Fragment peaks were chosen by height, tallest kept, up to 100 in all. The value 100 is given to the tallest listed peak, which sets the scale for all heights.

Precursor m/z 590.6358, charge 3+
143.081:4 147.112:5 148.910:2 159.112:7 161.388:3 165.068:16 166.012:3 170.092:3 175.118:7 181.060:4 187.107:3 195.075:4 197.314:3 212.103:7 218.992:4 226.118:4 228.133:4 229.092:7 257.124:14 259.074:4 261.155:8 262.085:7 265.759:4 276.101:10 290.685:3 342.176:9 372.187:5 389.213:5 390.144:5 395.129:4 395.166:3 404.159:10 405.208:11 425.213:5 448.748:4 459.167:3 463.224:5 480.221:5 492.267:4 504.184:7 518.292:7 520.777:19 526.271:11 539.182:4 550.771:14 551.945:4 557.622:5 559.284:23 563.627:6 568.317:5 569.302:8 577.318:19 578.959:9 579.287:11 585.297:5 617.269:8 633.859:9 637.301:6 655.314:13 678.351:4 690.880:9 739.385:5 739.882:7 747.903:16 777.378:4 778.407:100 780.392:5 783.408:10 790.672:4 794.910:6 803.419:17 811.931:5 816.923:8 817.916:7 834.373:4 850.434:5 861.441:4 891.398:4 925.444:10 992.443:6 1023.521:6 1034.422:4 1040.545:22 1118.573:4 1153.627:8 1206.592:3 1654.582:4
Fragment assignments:
y1: 147.112
y2: 261.155
y3: 389.213
y4: 526.271
y5: 655.314
y6: 783.408
y7²⁺: 448.748
y8²⁺: 492.267
y9: 1040.545
y9²⁺: 520.777
y10: 1153.627
y10²⁺: 577.318
y11²⁺: 633.859
y12²⁺: 690.880
y13²⁺: 747.903
y14²⁺: 811.931
b2: 276.101
b3: 390.144
b4: 504.184
b5: 617.269
y3-NH3: 372.187
y5-H2O: 637.301
y9-NH3: 1023.521
y10-H2O²⁺: 568.317
y13-NH3²⁺: 739.385
y14-NH3²⁺: 803.419
b2-CH4SO: 212.103
b2-NH3: 259.074
precursor-CH4SO³⁺: 569.302
int NNL: 342.176
int EHQ: 395.166
y13-NH3²⁺ iso1: 739.882
Best match: M(+15.99)QNNLLGSLKEHQNK
Confidence: 99%
Modified residues: oxidation on M1
Molecular formula: C73H124N24O25S
Monoisotopic mass: 1768.8890 Da
Precursor mass error: -1.9 ppm
Share of listed intensity explained: 40%
Bond coverage: 14 of 14
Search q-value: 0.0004
Protein: Anti-sigma-factor antagonist (Fjoh_3137, A5FF71)
Position in protein: 9-23
Organism: Flavobacterium johnsoniae
Precursor neutral mass: 1768.886 Da
Specificity: one end was not made by the enzyme

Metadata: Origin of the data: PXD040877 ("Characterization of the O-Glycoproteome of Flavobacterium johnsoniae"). Sample organism: Flavobacterium johnsoniae UW101. Cells fractionated into membrane, soluble and culture fluid; SDS-PAGE, 12 gel bands excised, in-gel trypsin digestion; label-free LC-MS/MS on Orbitrap Fusion Lumos. Sample details: strain: UW101; extract: SDS-PAGE gel bands, trypsin digest. Proteolysis: trypsin. Run on Orbitrap Fusion Lumos.